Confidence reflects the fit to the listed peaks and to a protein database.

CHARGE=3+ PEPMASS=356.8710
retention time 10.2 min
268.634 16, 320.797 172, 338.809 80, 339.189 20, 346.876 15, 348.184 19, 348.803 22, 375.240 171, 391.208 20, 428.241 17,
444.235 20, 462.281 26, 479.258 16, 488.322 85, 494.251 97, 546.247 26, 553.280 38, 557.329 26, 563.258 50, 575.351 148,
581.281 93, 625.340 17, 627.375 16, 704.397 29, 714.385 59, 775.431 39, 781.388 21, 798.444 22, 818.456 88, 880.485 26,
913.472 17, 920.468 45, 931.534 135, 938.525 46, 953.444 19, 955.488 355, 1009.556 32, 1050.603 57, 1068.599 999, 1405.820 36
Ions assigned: 375.240: y3; 488.322: y4; 575.351: y5; 704.397: y6; 775.431: y7; 931.534: y8; 494.251: b4; 581.281: b5; 781.388: b7; 391.208: b7²⁺; 557.329: y5-H2O; 348.184: b3-NH3; 563.258: b5-H2O; 920.468: b8-NH3; 553.280: a5; 1068.599: precursor
Ranking: {"HRAESLSRL": "99%"}
Calculated monoisotopic mass: 1067.5836 Da
Mass error: +7.1 ppm
Intensity explained: 62%
Bonds covered: 7 of 8
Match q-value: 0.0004
Precursor neutral mass: 1067.591 Da
Order not fixed by the main ion series: R8-L9

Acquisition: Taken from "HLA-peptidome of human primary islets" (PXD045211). Organism of origin: Homo sapiens. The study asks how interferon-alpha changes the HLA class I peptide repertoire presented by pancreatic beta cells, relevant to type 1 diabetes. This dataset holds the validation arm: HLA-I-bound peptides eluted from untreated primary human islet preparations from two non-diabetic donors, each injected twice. Recorded for this sample: material: pancreatic islets; clinical group: non-diabetic donor; treatment: none (untreated); extract: HLA class I-bound peptides (W6/32 immunoprecipitation). Protease digestion: not performed. Instrument of acquisition: timsTOF SCP.